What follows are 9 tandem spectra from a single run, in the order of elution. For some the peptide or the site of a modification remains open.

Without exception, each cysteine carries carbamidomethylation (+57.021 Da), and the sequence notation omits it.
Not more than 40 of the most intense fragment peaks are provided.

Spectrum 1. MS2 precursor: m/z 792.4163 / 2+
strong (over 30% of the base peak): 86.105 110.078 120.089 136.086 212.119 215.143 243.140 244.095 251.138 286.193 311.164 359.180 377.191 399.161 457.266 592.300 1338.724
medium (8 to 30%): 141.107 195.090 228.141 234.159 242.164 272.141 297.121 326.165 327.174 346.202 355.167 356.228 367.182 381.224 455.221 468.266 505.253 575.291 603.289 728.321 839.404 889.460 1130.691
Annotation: 381.224 -> y3+; 592.300 -> y5+; 243.140 -> b2+; 356.228 -> b3+; 575.291 -> y5-NH3+; 215.143 -> a2+
Match: IEIIQTFFPNFSK
ID confidence: 70%

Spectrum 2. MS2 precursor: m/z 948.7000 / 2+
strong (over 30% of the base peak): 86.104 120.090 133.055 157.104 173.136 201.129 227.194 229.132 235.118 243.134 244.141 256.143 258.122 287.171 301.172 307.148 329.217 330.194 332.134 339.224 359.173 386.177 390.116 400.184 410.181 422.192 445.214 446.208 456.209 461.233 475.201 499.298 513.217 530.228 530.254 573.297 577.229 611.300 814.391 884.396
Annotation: no assignments
Match: unknown

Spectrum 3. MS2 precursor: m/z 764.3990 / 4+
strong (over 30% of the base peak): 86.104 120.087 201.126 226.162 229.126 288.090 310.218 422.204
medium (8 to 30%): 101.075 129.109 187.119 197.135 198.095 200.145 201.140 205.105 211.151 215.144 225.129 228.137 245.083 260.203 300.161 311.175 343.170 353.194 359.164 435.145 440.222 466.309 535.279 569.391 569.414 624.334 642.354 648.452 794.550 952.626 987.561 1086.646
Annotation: no assignments
Match: no peptide assigned

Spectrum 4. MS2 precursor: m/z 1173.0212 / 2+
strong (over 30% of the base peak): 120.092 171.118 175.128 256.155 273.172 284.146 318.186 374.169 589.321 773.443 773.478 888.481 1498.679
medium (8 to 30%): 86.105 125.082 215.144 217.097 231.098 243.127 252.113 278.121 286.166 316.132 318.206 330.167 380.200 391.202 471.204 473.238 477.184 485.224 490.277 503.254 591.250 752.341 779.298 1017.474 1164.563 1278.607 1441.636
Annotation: no assignments
Match: unidentified

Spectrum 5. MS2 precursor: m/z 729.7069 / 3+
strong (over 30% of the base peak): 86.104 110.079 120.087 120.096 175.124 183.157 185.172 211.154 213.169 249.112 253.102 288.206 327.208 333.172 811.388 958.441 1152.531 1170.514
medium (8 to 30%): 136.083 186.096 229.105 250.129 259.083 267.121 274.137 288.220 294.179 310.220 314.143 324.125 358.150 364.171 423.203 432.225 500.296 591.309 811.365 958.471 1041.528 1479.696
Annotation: 175.124 -> y1+; 288.206 -> y2+; 591.309 -> y5+; 811.388 -> y7+; 958.471 -> y8+; 213.169 -> b2+; 327.208 -> b3+; 185.172 -> a2+; 310.220 -> internal-VPL; 432.225 -> internal-VNAF
Match: IVNAFVPLVEM[Oxidation]FGYSTDLR
ID confidence: 90%
Chemical formula: C101H155N23O29S; Taxon: Helicobacter pylori

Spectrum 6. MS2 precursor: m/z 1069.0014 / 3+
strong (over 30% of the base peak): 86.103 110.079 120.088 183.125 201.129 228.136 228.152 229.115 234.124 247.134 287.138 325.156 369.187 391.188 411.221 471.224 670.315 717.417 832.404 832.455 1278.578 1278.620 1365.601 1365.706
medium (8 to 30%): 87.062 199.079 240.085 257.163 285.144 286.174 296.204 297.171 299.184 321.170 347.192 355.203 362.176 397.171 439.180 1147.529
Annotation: no assignments
Match: no confident match

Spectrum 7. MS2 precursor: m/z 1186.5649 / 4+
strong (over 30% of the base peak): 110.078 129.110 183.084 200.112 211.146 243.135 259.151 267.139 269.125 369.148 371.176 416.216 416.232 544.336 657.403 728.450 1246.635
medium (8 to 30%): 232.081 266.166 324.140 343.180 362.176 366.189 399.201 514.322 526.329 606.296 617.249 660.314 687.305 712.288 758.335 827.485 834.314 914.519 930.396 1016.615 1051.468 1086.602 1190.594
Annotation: 712.288 -> y11++; 243.135 -> b2+; 1086.602 -> b9+; 827.485 -> b7-NH3+; 129.110 -> immonium R
Match: EINKLFVELENSNALEFDETNNAYKIIAPICETMQNNEER
ID confidence: 50%
Other possibilities: AQEGACLPSHLPLFALEDFVFDM[Oxidation]HKPSSCPLCASSVAIKPGSR (confidence 15%)

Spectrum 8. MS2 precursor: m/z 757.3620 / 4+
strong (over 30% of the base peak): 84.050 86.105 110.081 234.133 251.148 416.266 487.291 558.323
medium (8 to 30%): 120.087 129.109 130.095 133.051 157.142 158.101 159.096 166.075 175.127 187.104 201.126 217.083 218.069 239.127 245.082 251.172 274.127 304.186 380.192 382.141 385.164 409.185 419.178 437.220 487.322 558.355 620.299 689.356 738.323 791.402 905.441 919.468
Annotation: no assignments
Match: no reliable match

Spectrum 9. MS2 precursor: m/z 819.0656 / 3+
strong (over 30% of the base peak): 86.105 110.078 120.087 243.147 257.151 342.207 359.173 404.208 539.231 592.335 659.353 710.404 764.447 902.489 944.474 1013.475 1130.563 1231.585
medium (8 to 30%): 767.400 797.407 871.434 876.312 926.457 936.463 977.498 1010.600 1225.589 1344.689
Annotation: no assignments
Match: not identified

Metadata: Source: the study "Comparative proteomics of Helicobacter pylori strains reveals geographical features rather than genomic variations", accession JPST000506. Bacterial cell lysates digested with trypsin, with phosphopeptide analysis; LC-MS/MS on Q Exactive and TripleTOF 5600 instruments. Experimental condition: organism: Helicobacter pylori. The digest was prepared with trypsin.